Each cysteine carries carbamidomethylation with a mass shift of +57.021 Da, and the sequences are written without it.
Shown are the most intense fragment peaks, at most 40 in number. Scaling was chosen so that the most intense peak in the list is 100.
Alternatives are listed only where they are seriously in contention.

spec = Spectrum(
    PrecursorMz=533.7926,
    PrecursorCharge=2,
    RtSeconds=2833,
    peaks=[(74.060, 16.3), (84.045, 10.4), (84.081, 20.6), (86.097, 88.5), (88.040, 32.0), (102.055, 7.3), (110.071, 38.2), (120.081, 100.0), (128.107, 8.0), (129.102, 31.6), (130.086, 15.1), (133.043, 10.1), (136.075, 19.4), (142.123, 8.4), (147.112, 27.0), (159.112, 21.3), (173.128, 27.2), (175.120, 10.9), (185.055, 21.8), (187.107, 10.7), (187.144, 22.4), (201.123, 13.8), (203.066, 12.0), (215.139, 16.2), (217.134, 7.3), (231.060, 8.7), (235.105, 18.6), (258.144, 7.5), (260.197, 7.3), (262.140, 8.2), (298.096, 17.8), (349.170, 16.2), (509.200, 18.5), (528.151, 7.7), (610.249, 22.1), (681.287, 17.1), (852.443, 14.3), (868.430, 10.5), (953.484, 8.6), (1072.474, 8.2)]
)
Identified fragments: y(1) (147.112), y(2) (260.197), y(7) (852.443), y(8) (953.484), b(2) (215.139), y(1)-H2O (129.102), y(1)-NH3 (130.086), a(2) (187.144), immonium T (74.060), immonium K-NH3 (84.081), immonium L/I (86.097), immonium D (88.040), immonium Y (136.075)
Peptide: LTNDYTVLK
Confidence in the match: very high, 99%
Mods: none | Elemental formula: C48H79N11O16 | Calculated mass: 1065.5706 Da | Intensity explained: 41% | Bond coverage: 4 of 8 | Measured neutral mass: 1065.571 Da | Stretches of unproven order: N3-V7

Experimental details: Digestion enzyme: trypsin. Mass spectrometer: Q Exactive HF-X. Fragmentation method: HCD.